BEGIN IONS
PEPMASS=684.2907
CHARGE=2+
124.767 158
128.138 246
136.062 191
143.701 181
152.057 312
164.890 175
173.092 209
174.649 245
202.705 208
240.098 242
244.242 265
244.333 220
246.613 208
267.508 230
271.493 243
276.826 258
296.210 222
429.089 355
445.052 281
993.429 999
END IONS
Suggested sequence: TASDPAEQDYDR
Reliability: low
Measured neutral mass: 1366.567 Da
Fragment matches: 993.429 y8, 173.092 b2

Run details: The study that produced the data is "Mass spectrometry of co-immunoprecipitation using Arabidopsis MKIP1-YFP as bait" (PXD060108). The sample originates from Arabidopsis thaliana. Soluble leaf proteins immunoprecipitated with anti-YFP µMACS beads; TCA precipitation, microwave trypsin digestion, optional Phoenix cleanup; nanoAcquity C18 90-min gradient, Q Exactive DDA top12 HCD; MaxQuant. Sample conditions: strain: Col-0; extract: anti-YFP co-immunoprecipitate. Digestion of the proteins employed trypsin. Instrument of acquisition: Q Exactive. Fragments with a clear isotope pattern were recalculated as singly charged ions.